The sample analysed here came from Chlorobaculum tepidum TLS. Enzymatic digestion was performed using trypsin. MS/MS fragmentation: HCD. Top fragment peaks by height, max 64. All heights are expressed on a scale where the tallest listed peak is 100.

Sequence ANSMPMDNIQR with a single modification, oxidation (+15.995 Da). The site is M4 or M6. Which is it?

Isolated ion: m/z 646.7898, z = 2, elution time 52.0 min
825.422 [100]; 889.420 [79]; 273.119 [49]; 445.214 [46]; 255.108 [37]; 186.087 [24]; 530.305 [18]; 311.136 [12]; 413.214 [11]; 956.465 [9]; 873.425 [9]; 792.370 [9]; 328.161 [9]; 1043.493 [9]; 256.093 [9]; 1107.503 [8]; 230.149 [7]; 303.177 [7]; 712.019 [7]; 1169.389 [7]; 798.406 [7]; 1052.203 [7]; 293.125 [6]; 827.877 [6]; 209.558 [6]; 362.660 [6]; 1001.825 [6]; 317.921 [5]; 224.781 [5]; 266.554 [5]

Result: site M6, ANSMPM[Oxidation]DNIQR. A modification at M6 accounts for y7^2+ at 445.214, y6 at 792.370 and y7 at 889.420, whereas one at M4 does not.

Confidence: 99%
Matched peaks: 303.177 y2, 530.305 y4, 792.370 y6, 889.420 y7, 445.214 y7^2+, 186.087 b2, 273.119 b3, 825.422 y7-CH4SO, 413.214 y7-CH4SO^2+, 956.465 y8-CH4SO, 1043.493 y9-CH4SO, 255.108 b3-H2O, 256.093 b3-NH3